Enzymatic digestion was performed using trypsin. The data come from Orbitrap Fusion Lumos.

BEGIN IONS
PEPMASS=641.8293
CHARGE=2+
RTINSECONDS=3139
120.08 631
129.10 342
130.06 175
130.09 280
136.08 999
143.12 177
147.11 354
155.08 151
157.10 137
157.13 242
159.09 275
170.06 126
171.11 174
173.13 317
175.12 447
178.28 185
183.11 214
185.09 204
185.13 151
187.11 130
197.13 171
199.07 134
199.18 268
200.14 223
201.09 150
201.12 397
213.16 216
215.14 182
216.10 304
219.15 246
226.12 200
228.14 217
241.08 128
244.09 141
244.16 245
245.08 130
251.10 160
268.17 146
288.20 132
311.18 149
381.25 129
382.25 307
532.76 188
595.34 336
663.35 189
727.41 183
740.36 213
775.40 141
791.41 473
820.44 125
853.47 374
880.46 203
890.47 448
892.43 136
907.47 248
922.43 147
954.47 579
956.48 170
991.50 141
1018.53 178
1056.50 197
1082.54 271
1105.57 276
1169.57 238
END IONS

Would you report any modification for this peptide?
Yes, this peptide carries oxidation on M6.

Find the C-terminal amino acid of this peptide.
Arginine, written R.

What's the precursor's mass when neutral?
The neutral mass is 1281.644 Da, from (m/z − 1.00728) × 2.

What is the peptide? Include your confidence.
- ISQYQM[Oxidation]DILR (0.99)

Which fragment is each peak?
175.12 y1 +R, 288.20 y2 +L, 663.35 y5 +M[Oxidation]DI, 791.41 y6 +Q, 954.47 y7 +Y, 1082.54 y8 +Q, 1169.57 y9 +S, 201.12 b2 +IS, 727.41 y6-CH4SO, 890.47 y7-CH4SO, 1018.53 y8-CH4SO, 532.76 y8-H2O 2+, 1105.57 y9-CH4SO, 183.11 b2-H2O, 311.18 b3-H2O, 173.13 a2, 136.08 Imm-Y

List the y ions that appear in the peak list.
y1, y2, y5, y6, y7, y8 and y9.